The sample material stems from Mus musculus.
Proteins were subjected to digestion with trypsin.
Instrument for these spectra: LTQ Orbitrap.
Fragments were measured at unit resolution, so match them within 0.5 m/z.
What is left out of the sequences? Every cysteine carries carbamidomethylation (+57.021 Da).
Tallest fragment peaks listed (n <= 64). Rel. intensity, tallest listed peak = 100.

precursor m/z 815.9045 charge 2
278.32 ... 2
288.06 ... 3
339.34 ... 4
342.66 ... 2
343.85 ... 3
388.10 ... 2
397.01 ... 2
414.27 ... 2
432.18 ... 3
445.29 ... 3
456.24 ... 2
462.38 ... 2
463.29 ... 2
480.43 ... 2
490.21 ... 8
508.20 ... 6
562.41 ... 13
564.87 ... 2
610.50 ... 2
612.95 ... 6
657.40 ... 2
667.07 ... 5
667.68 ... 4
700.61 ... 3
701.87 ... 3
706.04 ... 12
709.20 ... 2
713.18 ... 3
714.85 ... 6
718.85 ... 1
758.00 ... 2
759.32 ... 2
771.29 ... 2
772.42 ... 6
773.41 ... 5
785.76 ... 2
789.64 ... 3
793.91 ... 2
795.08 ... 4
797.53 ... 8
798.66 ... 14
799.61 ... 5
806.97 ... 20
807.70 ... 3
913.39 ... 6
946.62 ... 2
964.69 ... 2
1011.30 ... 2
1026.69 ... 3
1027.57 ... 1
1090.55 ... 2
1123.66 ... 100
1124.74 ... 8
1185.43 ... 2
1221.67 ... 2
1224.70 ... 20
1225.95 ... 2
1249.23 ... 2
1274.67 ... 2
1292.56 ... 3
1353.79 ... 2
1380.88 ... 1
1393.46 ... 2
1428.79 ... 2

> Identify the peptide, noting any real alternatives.
AMGFTPLDMGSLASAR[Label:13C(6)]
Estimated probability: 0.99

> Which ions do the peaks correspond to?
y3 = 339.34, y6 = 610.50, y7 = 667.68, y8 = 798.66, y9 = 913.39, y10 = 1026.69, y11 = 1123.66, y11^2 = 562.41, y12 = 1224.70, y12^2 = 612.95, y14 = 1428.79, y14^2 = 714.85, b5 = 508.20, b12 = 1221.67, b13 = 1292.56, y14-H2O^2 = 706.04, b5-H2O = 490.21, b9-H2O = 946.62, b13-H2O = 1274.67, precursor-H2O^2 = 806.97, y8 M+1 = 799.61, y10 M+1 = 1027.57, y11 M+1 = 1124.74

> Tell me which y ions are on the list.
y3, y6, y7, y8, y9, y10, y11, y12 and y14.

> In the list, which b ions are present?
b5, b12 and b13.

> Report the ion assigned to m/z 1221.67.
Peak m/z 1221.67 -> b12: the first 12 residues (AMGFTPLDMGSL), charge 1+.

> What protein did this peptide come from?
Metalloreductase STEAP3 (Steap3, Q8CI59), residues 184 to 199.